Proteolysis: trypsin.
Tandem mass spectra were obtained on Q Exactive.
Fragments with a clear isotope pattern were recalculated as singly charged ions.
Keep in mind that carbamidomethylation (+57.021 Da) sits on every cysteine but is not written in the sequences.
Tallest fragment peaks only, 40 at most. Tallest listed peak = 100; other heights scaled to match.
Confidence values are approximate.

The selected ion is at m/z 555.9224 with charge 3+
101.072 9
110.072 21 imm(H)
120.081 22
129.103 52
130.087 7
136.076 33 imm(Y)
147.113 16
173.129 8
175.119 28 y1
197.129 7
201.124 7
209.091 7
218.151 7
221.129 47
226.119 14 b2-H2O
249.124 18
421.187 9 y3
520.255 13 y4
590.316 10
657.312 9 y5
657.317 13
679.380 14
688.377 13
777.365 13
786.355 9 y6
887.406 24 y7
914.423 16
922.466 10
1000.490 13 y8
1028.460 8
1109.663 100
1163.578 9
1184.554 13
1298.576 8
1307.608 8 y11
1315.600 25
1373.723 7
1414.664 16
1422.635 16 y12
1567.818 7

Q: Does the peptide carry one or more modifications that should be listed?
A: Modifications to report: none.

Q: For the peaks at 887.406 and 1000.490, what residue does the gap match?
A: Between the peaks lies a gap of 113.084, matching leucine or isoleucine (L/I), for which the residue mass is 113.084.

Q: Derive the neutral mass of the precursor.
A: Taking the proton mass 1.00728 off the m/z and then multiplying by 3 gives 1664.745 Da.

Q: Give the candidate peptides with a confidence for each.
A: DKDGSYLTEHVMDR
Match confidence: 0.99

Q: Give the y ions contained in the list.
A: y1, y3, y4, y5, y6, y7, y8, y11 and y12.